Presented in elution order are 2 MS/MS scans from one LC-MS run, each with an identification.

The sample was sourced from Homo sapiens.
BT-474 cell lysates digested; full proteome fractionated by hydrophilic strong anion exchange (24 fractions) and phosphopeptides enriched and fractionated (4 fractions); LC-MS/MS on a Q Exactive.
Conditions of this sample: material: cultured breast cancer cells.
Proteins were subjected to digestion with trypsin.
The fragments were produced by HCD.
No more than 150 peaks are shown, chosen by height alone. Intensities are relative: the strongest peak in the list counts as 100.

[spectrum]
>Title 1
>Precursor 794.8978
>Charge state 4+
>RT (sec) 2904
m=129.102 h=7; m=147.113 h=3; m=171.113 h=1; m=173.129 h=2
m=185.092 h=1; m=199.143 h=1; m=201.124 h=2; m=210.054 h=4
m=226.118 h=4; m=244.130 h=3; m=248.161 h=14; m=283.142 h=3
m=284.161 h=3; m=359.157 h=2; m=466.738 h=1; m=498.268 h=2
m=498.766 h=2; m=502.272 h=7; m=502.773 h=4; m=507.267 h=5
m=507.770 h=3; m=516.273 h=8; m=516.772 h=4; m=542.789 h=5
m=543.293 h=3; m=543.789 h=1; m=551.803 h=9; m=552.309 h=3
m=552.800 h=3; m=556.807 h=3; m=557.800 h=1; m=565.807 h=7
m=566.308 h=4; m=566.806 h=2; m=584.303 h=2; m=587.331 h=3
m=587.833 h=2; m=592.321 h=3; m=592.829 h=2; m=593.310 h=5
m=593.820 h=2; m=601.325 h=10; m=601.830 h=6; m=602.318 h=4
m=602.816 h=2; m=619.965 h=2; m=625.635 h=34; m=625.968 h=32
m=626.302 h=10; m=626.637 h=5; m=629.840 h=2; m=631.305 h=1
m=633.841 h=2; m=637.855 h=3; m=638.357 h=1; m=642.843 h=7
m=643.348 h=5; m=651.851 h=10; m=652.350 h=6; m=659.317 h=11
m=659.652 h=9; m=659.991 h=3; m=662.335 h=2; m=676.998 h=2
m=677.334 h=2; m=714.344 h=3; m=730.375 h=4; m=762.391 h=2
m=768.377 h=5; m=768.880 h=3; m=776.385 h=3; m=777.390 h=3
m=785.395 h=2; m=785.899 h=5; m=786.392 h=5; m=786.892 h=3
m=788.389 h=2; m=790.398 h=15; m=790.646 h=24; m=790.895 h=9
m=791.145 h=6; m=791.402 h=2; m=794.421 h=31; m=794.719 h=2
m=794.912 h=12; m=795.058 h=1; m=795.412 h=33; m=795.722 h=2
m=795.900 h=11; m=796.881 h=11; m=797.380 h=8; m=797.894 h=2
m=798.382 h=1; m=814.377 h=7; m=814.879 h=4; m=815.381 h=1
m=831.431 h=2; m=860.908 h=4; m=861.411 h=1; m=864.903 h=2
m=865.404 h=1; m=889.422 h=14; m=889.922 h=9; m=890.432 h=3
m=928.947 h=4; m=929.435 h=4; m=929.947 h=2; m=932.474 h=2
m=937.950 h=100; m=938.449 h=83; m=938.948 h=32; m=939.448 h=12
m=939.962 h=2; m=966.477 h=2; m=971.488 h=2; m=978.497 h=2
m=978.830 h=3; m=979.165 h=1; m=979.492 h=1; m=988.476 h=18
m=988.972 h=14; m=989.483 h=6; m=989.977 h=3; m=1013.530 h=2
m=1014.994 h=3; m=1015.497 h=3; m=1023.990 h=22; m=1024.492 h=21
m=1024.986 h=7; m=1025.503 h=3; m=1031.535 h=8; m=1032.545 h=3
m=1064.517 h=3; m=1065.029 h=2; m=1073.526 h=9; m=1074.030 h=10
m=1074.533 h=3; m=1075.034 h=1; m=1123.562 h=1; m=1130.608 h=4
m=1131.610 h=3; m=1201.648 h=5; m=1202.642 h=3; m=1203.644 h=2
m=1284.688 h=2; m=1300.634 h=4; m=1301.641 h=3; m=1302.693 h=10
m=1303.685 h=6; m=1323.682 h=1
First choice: DKDGSKVTTVVATPGQGPDRPQEVSYTDTK
Probability correct: 99%
Observed mass: 3175.562 Da
Fragment ions:
- 129.10: y1-18
- 147.11: y1
- 171.11: VA internal
- 173.13: VT-28 internal
- 199.14: VV internal
- 201.12: VT internal
- 226.12: b2-18
- 244.13: b2
- 248.16: y2
- 283.14: PGQ internal
- 359.16: b3
- 466.74: b9^2
- 507.27: b10-18^2
- 507.77: b10-18^2+i
- 516.27: b10^2
- 516.77: b10^2+i
- 556.81: b11-18^2
- 565.81: b11^2
- 566.31: b11^2+i
- 566.81: b11^2+2i
- 592.32: b12-18^2
- 601.33: b12^2
- 601.83: b12^2+i
- 625.64: y17^3
- 625.97: y17^3+i
- 626.30: y17^3+2i
- 626.64: y17^3+3i
- 631.31: b6
- 642.84: b13-18^2
- 643.35: b13-18^2+i
- 651.85: b13^2
- 652.35: b13^2+i
- 659.32: y18^3
- 659.65: y18^3+i
- 659.99: y18^3+2i
- 662.34: y11^2
- 730.38: b7
- 768.38: y13^2
- 768.88: y13^2+i
- 790.40: p-18^4
- 790.65: p-17^4
- 790.90: p-17^4+i
- 791.15: p-17^4+2i
- 791.40: p-17^4+3i
- 796.88: y14^2
- 797.38: y14^2+i
- 860.91: y15^2
- 861.41: y15^2+i
- 889.42: y16^2
- 889.92: y16^2+i
- 928.95: y17-18^2
- 929.44: y17-17^2
- 932.47: b9
- 937.95: y17^2
- 938.45: y17^2+i
- 938.95: y17^2+2i
- 939.45: y17^2+3i
- 978.50: y28^3
- 978.83: y28^3+i
- 979.17: y28^3+2i
- 979.49: y28^3+3i
- 988.48: y18^2
- 988.97: y18^2+i
- 989.48: y18^2+2i
- 989.98: y18^2+3i
- 1013.53: b10-18
- 1014.99: y19-18^2
- 1015.50: y19-18^2+i
- 1023.99: y19^2
- 1024.49: y19^2+i
- 1024.99: y19^2+2i
- 1031.54: b10
- 1032.55: b10+i
- 1064.52: y20-18^2
- 1073.53: y20^2
- 1074.03: y20^2+i
- 1074.53: y20^2+2i
- 1075.03: y20^2+3i
- 1130.61: b11
- 1131.61: b11+i
- 1201.65: b12
- 1202.64: b12+i
- 1203.64: b12+2i
- 1284.69: b13-18
- 1302.69: b13
- 1303.69: b13+i

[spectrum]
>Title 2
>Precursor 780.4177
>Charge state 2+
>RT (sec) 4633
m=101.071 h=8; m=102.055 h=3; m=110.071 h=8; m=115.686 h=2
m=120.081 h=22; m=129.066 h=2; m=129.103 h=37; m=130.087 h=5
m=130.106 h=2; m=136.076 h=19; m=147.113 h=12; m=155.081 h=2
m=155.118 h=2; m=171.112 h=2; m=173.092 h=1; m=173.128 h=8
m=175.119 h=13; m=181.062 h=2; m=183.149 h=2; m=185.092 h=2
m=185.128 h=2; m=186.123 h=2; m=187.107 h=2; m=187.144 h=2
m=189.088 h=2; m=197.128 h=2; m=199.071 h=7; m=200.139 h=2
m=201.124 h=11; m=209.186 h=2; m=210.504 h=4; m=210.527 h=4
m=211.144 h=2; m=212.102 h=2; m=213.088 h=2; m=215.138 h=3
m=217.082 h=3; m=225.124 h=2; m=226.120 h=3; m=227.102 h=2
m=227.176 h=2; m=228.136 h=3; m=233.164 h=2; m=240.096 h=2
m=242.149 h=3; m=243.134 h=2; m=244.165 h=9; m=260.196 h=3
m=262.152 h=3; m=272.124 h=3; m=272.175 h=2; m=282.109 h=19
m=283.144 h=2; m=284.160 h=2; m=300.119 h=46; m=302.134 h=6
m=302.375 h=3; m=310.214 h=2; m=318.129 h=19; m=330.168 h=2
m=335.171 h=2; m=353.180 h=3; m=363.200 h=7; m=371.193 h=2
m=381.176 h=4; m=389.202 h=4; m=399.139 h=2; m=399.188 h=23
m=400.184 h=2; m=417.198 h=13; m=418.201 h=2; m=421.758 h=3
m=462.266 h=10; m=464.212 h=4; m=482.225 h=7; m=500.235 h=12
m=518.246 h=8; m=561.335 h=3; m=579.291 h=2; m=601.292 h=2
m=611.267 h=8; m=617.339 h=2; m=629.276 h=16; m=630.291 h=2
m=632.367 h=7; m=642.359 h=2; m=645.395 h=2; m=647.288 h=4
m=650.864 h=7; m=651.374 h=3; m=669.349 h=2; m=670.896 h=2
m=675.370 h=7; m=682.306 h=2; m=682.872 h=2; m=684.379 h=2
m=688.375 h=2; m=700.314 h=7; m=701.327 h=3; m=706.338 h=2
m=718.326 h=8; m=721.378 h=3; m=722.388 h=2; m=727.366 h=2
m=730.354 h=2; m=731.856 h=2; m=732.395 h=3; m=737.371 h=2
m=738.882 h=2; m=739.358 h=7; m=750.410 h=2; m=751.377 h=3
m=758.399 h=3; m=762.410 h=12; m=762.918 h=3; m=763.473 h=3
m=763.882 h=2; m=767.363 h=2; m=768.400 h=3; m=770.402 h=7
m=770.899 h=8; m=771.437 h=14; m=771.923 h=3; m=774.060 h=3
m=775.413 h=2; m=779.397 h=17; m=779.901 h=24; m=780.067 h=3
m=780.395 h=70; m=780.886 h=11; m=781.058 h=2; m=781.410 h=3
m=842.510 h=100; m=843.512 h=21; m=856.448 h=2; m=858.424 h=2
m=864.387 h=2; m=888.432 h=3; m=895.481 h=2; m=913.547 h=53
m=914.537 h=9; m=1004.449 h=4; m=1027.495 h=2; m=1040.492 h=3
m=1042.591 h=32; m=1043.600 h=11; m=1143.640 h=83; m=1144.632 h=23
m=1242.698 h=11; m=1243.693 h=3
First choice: [Acetyl]-SSTVTEAPIAVVTSR
Probability correct: 99%
Observed mass: 1558.821 Da
Fragment ions:
- 102.06: a1
- 171.11: AV internal
- 173.13: TV-28 internal
- 175.12: y1
- 183.15: PI-28 internal
- 185.13: IA internal
- 189.09: a2
- 199.07: b2-18
- 201.12: TV internal
- 211.14: PI internal
- 217.08: b2
- 262.15: y2
- 300.12: b3-18
- 302.13: TEA internal
- 318.13: b3
- 330.17: VTE internal
- 363.20: y3
- 389.20: a4
- 399.19: b4-18
- 417.20: b4
- 418.20: b4+i
- 421.76: y8^2
- 462.27: y4
- 500.24: b5-18
- 518.25: b5
- 561.34: y5
- 629.28: b6-18
- 632.37: y6
- 647.29: b6
- 700.31: b7-18
- 718.33: b7
- 842.51: y8
- 843.51: y8+i
- 913.55: y9
- 1042.59: y10
- 1043.60: y10+i
- 1143.64: y11
- 1242.70: y12
- 1243.69: y12+i